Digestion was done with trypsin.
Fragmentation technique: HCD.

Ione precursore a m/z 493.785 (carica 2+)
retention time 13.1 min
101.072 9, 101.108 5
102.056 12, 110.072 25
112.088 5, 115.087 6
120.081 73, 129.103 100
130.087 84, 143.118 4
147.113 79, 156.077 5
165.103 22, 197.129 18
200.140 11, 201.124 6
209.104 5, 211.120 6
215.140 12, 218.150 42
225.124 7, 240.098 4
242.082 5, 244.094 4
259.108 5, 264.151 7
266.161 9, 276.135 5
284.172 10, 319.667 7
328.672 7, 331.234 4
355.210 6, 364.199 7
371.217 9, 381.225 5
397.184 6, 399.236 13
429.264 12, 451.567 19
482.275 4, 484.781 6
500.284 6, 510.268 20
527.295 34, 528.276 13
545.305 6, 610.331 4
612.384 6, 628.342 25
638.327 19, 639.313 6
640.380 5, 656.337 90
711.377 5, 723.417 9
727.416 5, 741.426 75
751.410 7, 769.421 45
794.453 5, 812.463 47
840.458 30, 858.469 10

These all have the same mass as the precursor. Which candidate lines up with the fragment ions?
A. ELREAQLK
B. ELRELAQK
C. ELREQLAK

ELREQLAK, option C. Per candidate, the matched b and y ions number 5 for A, 5 for B and 10 for C.

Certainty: 99%
Peak identities:
- 101.072: immonium Q
- 101.108: immonium K
- 102.056: a1
- 112.088: immonium R-NH3
- 129.103: y1-H2O
- 130.087: y1-NH3
- 147.113: y1
- 200.140: y2-H2O
- 201.124: y2-NH3
- 215.140: a2
- 218.150: y2
- 225.124: b2-H2O
- 319.667: b5-H2O(2+)
- 328.672: b5(2+)
- 331.234: y3
- 381.225: b3-H2O
- 399.236: b3
- 429.264: y7(2+)
- 484.781: parent-H2O(2+)
- 500.284: a4
- 510.268: b4-H2O
- 527.295: LREQ internal
- 528.276: b4
- 628.342: a5
- 638.327: b5-H2O
- 639.313: b5-NH3
- 656.337: b5
- 727.416: y6-NH3
- 741.426: a6
- 751.410: b6-H2O
- 769.421: b6
- 812.463: a7
- 840.458: b7